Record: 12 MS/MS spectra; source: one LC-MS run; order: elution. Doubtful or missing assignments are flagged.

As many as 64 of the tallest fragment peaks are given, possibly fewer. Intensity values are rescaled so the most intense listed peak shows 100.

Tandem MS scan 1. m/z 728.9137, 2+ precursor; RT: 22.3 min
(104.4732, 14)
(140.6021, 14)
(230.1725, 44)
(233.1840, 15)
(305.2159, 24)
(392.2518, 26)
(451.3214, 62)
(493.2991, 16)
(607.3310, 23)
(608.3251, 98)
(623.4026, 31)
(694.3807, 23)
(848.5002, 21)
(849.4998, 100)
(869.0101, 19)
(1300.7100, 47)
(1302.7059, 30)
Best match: (tmtpro)-STDPETAK(tmtpro)
Confidence: 0.95
Molecular formula: C50[13C]14H107N11[15N]4O22; Precursor error: +4.3 ppm; Cleavages seen: 5 of 7; Taxon: Mus musculus
Fragment assignments:
y1	451.3214
y3	623.4026
y5	849.4998
b1	392.2518
b2	493.2991
b3	608.3251
cleaved tag	305.2159

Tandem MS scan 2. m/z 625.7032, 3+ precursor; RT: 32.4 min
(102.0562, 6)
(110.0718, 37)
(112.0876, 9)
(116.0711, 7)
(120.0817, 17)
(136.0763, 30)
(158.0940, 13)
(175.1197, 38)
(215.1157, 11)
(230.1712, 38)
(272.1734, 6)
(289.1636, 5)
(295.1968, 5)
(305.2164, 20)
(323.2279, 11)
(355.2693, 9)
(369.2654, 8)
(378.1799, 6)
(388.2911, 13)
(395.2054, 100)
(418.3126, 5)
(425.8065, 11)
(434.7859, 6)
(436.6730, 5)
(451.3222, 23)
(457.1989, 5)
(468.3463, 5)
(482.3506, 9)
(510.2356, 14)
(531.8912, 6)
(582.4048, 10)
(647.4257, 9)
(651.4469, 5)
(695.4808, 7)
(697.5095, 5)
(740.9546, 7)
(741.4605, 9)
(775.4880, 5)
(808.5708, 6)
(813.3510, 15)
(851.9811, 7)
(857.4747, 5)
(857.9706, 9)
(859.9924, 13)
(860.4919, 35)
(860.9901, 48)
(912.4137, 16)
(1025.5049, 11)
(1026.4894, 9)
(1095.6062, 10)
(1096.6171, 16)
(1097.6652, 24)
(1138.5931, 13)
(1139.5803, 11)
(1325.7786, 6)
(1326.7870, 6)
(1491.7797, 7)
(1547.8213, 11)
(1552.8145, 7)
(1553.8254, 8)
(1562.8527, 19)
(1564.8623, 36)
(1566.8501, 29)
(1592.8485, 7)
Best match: (tmtpro)-K(tmtpro)LLVSSEDYGR
Confidence: 0.99
Molecular formula: C71[13C]14H141N17[15N]4O25; Precursor error: +6.3 ppm; Cleavages seen: 7 of 10; Taxon: Mus musculus
Fragment assignments:
y1	175.1197
y3	395.2054
y4	510.2356
y7	813.3510
y8	912.4137
y9	1025.5049
y10	1138.5931
b1++	369.2654
b2++	425.8065
b3++	482.3506
b4++	531.8912
b8++	740.9546
y1-NH3	158.0940
y2-NH3	215.1157
y3-NH3	378.1799
imm E	102.0562
imm R-NH3	112.0876
imm Y	136.0763
cleaved tag	305.2164
b8++ iso1	741.4605

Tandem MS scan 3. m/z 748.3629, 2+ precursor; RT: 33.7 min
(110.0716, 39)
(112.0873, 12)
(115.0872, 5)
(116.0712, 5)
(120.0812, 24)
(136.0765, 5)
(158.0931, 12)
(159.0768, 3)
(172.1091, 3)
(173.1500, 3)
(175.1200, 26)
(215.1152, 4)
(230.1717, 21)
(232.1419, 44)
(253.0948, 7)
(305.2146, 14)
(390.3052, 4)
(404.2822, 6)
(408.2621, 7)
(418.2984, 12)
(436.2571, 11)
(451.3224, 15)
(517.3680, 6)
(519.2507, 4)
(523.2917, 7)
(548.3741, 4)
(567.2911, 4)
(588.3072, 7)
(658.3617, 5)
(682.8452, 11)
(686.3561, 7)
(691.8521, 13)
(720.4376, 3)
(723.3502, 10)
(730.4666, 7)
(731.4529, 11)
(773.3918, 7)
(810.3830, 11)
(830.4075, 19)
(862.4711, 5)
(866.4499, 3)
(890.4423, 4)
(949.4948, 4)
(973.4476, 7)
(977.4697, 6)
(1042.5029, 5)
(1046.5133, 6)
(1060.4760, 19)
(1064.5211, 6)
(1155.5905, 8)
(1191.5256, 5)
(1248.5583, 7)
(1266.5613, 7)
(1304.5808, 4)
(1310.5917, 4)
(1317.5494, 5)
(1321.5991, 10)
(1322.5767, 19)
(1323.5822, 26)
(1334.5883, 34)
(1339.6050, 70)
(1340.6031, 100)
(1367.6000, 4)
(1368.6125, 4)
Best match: (tmtpro)-MSYSGFSAEGR
Confidence: 0.99
Molecular formula: C58[13C]7H99N15[15N]2O21S; Precursor error: +1.0 ppm; Cleavages seen: 9 of 10; Taxon: Mus musculus
Fragment assignments:
y1	175.1200
y2	232.1419
y5	519.2507
y7	723.3502
y8	810.3830
y9	973.4476
y10	1060.4760
b1	436.2571
b2	523.2917
b3	686.3561
b4	773.3918
b5	830.4075
b6	977.4697
b7	1064.5211
b10	1321.5991
y1-NH3	158.0931
y2-NH3	215.1152
b7-H2O	1046.5133
a1	408.2621
a3	658.3617
imm R-NH3	112.0873
imm F	120.0812
imm Y	136.0765
cleaved tag	305.2146

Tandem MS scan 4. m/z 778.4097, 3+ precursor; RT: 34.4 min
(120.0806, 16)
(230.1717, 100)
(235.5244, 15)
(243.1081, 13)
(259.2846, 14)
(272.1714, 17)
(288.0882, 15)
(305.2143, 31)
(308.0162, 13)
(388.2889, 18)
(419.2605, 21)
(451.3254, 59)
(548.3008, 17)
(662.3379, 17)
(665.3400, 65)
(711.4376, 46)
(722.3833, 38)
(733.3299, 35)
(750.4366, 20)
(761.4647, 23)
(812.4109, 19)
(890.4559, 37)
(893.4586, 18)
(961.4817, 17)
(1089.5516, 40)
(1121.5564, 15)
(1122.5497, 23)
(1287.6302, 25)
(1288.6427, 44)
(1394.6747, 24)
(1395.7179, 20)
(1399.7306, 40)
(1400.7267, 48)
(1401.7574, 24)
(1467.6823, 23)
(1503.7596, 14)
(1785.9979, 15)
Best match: (tmtpro)-QDNLDAFNERDPYK(tmtpro)
Confidence: 0.90
Molecular formula: C90[13C]14H159N23[15N]4O33; Precursor error: +5.5 ppm; Cleavages seen: 5 of 13; Taxon: Mus musculus
Fragment assignments:
y1	451.3254
y3	711.4376
y9++	722.3833
y12++	893.4586
b2	548.3008
b3	662.3379
b5	890.4559
imm F	120.0806
cleaved tag	305.2143

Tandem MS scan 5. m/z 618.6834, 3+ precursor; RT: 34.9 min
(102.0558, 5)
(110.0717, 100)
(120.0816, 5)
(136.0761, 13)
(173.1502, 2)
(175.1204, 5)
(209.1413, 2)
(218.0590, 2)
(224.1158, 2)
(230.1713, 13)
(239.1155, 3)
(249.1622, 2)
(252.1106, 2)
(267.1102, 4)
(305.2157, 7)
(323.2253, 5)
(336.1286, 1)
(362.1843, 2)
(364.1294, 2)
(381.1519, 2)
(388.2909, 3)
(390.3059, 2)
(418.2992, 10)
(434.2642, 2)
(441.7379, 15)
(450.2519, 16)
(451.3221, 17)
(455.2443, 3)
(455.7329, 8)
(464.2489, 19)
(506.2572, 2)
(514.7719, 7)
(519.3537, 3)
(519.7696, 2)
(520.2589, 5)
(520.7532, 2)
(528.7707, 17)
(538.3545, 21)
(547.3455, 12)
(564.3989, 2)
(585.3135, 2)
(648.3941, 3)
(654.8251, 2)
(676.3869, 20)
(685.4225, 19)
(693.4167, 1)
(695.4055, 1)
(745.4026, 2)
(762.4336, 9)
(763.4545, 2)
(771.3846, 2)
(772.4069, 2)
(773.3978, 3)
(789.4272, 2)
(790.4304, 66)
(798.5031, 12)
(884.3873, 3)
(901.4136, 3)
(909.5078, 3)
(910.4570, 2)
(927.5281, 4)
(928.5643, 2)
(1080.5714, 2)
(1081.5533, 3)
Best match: (tmtpro)-LEENHELFSK(tmtpro)
Confidence: 0.99
Molecular formula: C71[13C]14H134N16[15N]4O25; Precursor error: +5.6 ppm; Cleavages seen: 9 of 9; Taxon: Mus musculus
Fragment assignments:
y1	451.3221
y2	538.3545
y3	685.4225
y4	798.5031
b1	418.2992
b2	547.3455
b3	676.3869
b4	790.4304
b5++	464.2489
b6++	528.7707
b7++	585.3135
b4-NH3	773.3978
b5-NH3	910.4570
b5-H2O++	455.2443
b5-NH3++	455.7329
b6-H2O++	519.7696
b6-NH3++	520.2589
a1	390.3059
a2	519.3537
a3	648.3941
a4	762.4336
internal NH-CO	224.1158
internal HE-CO	239.1155
internal NH	252.1106
internal HE	267.1102
internal ENH	381.1519
imm E	102.0558
imm H	110.0717
imm F	120.0816
cleaved tag	305.2157

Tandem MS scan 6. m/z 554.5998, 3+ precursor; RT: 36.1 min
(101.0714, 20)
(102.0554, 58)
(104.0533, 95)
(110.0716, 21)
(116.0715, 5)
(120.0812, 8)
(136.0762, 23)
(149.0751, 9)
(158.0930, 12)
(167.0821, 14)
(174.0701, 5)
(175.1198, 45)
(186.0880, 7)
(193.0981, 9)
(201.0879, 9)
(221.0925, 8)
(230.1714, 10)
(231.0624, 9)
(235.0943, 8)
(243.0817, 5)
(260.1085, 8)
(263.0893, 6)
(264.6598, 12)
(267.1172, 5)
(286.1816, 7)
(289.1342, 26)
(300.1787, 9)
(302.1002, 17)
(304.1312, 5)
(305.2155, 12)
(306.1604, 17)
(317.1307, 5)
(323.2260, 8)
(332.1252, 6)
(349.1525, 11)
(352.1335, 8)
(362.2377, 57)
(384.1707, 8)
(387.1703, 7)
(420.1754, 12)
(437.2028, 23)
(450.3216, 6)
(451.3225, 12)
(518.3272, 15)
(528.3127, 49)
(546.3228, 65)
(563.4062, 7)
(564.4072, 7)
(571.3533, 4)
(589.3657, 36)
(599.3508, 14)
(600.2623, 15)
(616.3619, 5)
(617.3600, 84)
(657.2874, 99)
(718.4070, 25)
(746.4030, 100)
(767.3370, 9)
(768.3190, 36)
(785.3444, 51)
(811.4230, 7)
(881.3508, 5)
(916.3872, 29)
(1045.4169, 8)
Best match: (tmtpro)-GPSAEMQGYMMR
Confidence: 0.99
Molecular formula: C63[13C]7H113N17[15N]2O21S3; Precursor error: +4.8 ppm; Cleavages seen: 10 of 11; Taxon: Mus musculus
Fragment assignments:
y1	175.1198
y2	306.1604
y3	437.2028
y4	600.2623
y5	657.2874
y6	785.3444
y7	916.3872
b1	362.2377
b3	546.3228
b4	617.3600
b5	746.4030
y1-NH3	158.0930
y2-NH3	289.1342
y3-NH3	420.1754
y6-NH3	768.3190
b3-H2O	528.3127
b4-H2O	599.3508
a3	518.3272
a4	589.3657
a5	718.4070
internal QG	186.0880
internal GY-CO	193.0981
internal AE	201.0879
internal GY	221.0925
internal MM-CO	235.0943
internal MQ	260.1085
internal MM	263.0893
internal MQG	317.1307
internal QGY	349.1525
internal GYM	352.1335
imm Q	101.0714
imm E	102.0554
imm M	104.0533
imm Y	136.0762
cleaved tag	305.2155

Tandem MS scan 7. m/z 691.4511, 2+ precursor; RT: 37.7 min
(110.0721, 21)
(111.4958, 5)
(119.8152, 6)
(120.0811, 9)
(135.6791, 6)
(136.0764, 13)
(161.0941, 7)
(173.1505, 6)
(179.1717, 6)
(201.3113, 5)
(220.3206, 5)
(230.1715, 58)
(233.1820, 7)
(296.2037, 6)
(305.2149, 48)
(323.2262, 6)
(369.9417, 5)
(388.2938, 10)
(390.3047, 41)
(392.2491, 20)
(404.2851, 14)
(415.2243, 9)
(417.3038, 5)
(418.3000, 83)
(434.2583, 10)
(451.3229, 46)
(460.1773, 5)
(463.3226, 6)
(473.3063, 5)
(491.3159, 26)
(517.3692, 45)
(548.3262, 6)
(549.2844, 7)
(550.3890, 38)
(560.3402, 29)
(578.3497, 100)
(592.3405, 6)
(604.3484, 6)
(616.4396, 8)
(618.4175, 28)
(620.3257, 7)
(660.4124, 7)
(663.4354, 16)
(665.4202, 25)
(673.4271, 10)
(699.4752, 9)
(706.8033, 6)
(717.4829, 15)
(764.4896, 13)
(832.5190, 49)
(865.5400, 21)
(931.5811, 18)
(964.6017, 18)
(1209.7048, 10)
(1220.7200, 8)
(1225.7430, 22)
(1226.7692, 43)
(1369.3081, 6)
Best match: (tmtpro)-IVTVDVK(tmtpro)
Confidence: 0.99
Molecular formula: C51[13C]14H114N10[15N]4O17; Precursor error: +2.8 ppm; Cleavages seen: 6 of 6; Taxon: Mus musculus
Fragment assignments:
y1	451.3229
y2	550.3890
y3	665.4202
y4	764.4896
y5	865.5400
y6	964.6017
b1	418.3000
b2	517.3692
b3	618.4175
b4	717.4829
b5	832.5190
b6	931.5811
b4-H2O	699.4752
a1	390.3047
cleaved tag	305.2149

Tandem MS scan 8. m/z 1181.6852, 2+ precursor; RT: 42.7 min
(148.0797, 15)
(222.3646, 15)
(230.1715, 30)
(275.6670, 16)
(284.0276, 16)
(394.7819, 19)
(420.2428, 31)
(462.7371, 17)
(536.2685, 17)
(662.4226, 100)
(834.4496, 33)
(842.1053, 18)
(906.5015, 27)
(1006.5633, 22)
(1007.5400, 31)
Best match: (tmtpro)-DITAEATPALAQTLPGGK(tmtpro)
Confidence: 0.60
Fragment assignments:
y4	662.4226
b1	420.2428
b5	834.4496
y16-H2O++	906.5015

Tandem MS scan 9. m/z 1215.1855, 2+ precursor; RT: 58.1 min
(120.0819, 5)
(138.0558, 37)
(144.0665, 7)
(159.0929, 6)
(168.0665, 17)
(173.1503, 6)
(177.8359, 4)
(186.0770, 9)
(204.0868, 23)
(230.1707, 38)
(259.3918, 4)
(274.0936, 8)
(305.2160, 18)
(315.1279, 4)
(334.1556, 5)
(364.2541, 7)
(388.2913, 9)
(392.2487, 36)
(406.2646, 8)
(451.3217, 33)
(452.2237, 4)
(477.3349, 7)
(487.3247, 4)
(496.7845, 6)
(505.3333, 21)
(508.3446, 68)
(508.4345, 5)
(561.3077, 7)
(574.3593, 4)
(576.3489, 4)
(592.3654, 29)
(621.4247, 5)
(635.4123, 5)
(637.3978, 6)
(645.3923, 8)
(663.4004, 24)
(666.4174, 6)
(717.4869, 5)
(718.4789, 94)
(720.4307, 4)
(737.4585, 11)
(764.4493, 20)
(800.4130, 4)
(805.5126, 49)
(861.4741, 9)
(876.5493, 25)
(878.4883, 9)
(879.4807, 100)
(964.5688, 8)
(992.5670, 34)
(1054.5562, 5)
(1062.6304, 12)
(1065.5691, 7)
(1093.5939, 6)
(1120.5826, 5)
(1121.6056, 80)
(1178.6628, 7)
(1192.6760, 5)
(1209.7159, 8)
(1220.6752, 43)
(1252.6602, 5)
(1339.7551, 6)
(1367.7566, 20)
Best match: (tmtpro)-SLSATDIEVFWASPIGK(tmtpro)
Confidence: 0.99
Molecular formula: C100[13C]14H179N21[15N]4O32; Precursor error: +2.7 ppm; Cleavages seen: 16 of 16; Taxon: Mus musculus
Fragment assignments:
y1	451.3217
y2	508.3446
y3	621.4247
y4	718.4789
y5	805.5126
y6	876.5493
y7	1062.6304
b1	392.2487
b2	505.3333
b3	592.3654
b4	663.4004
b5	764.4493
b6	879.4807
b7	992.5670
b8	1121.6056
b9	1220.6752
b10	1367.7566
y8-NH3	1192.6760
b2-H2O	487.3247
b3-H2O	574.3593
b4-H2O	645.3923
b6-H2O	861.4741
a1	364.2541
a2	477.3349
a4	635.4123
a7	964.5688
a10	1339.7551
internal FW	334.1556
imm F	120.0819
imm W	159.0929
cleaved tag	305.2160

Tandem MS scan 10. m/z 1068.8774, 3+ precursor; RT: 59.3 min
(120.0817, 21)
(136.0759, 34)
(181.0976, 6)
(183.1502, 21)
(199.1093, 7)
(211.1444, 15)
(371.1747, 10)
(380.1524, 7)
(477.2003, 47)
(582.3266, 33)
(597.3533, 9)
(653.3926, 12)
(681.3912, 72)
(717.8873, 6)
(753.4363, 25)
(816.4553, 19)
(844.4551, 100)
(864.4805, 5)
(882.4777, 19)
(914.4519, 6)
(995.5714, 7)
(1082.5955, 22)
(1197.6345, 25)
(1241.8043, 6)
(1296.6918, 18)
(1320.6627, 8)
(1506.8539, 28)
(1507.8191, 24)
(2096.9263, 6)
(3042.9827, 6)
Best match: (tmtpro)-YNVYPTYDFAC(cam)PIVDSIEGVTHALR
Confidence: 0.99
Molecular formula: C140[13C]7H219N33[15N]2O43S; Precursor error: +5.7 ppm; Cleavages seen: 12 of 24; Taxon: Mus musculus
Fragment assignments:
y5	597.3533
y7	753.4363
y8	882.4777
y9	995.5714
y10	1082.5955
y11	1197.6345
y12	1296.6918
y14	1506.8539
b2	582.3266
b3	681.3912
b4	844.4551
b8	1320.6627
y8-H2O	864.4805
a3	653.3926
internal PT-H2O	181.0976
internal PI-CO	183.1502
internal PT	199.1093
internal PI	211.1444
internal C(cam)PI	371.1747
internal PTYD	477.2003
imm F	120.0817
imm Y	136.0759

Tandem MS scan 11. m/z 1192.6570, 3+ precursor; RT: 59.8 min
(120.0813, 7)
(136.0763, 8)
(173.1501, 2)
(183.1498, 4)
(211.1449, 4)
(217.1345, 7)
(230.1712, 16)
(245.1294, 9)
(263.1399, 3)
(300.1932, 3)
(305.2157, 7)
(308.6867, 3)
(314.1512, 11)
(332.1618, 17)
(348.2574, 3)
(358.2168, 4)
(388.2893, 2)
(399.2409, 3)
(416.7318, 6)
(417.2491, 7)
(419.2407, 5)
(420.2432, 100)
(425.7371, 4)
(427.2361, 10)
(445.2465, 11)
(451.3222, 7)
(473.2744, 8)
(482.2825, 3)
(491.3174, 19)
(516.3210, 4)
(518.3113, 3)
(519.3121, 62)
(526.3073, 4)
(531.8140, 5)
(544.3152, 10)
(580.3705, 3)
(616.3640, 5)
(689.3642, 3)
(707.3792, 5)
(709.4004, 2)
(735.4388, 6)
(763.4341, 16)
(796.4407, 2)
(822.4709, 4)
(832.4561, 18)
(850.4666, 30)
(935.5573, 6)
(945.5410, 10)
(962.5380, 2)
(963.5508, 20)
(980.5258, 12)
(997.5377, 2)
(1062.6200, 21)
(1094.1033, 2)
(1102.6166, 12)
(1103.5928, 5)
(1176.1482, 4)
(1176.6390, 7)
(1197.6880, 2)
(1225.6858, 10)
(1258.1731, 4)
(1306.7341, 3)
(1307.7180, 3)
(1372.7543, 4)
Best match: (tmtpro)-DVPFSIVYFPLFANLNQLGRPSSEEK(tmtpro)
Confidence: 0.99
Molecular formula: C154[13C]14H257N35[15N]4O46; Precursor error: +4.8 ppm; Cleavages seen: 15 of 25; Taxon: Mus musculus
Fragment assignments:
y1	451.3222
y2	580.3705
y4	796.4407
y6	980.5258
y9	1306.7341
y15++	997.5377
y17++	1102.6166
y18++	1176.1482
b1	420.2432
b2	519.3121
b3	616.3640
b4	763.4341
b5	850.4666
b6	963.5508
b7	1062.6200
b8	1225.6858
b9	1372.7543
y17-NH3++	1094.1033
b5-H2O	832.4561
b6-H2O	945.5410
a2	491.3174
a4	735.4388
a5	822.4709
a6	935.5573
a8	1197.6880
internal PL-CO	183.1498
internal PL	211.1449
internal PF-CO	217.1345
internal PF	245.1294
internal VY	263.1399
internal SIV	300.1932
internal PFS-H2O	314.1512
internal PFS	332.1618
internal FPL	358.2168
internal PFSI	445.2465
internal PFSIV	544.3152
internal PFSIVY	707.3792
imm F	120.0813
imm Y	136.0763
cleaved tag	305.2157

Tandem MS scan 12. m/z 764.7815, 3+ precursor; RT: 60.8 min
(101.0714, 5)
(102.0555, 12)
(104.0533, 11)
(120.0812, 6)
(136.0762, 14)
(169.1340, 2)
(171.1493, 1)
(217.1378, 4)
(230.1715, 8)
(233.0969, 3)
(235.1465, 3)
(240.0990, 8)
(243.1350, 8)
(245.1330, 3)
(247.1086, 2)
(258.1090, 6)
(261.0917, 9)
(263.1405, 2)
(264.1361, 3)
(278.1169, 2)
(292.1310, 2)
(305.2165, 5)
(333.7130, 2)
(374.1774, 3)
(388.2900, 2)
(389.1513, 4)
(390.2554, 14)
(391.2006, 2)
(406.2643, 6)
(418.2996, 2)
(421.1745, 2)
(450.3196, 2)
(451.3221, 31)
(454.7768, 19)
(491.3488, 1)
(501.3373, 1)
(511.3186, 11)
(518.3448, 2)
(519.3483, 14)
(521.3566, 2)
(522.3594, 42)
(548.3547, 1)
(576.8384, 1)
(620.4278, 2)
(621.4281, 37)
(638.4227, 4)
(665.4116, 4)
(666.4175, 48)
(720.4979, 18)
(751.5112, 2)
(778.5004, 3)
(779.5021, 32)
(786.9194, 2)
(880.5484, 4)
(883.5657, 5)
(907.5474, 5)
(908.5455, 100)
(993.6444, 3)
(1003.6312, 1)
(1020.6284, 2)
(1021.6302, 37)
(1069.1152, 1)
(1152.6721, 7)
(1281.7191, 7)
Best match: (tmtpro)-TLFLELMEQYVVAK(tmtpro)
Confidence: 0.99
Molecular formula: C95[13C]14H176N18[15N]4O28S; Precursor error: +5.7 ppm; Cleavages seen: 13 of 13
Fragment assignments:
y1	451.3221
y2	522.3594
y3	621.4281
y4	720.4979
y5	883.5657
b1	406.2643
b2	519.3483
b3	666.4175
b4	779.5021
b5	908.5455
b6	1021.6302
b7	1152.6721
b8	1281.7191
b2-H2O	501.3373
a2	491.3488
a3	638.4227
a4	751.5112
a5	880.5484
internal LM-CO	217.1378
internal ME-CO	233.0969
internal YV-CO	235.1465
internal EQ-H2O	240.0990
internal LE	243.1350
internal LM	245.1330
internal EQ	258.1090
internal ME	261.0917
internal YV	263.1405
internal QY-CO	264.1361
internal QY	292.1310
internal ELM	374.1774
internal MEQ	389.1513
internal QYV	391.2006
internal EQY	421.1745
imm Q	101.0714
imm E	102.0555
imm M	104.0533
imm F	120.0812
imm Y	136.0762
cleaved tag	305.2165

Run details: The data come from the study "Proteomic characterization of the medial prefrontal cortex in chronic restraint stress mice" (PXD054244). Source species: Mus musculus. The sample: material: medial prefrontal cortex. The sample was digested using trypsin. Data acquired on Orbitrap Fusion Lumos.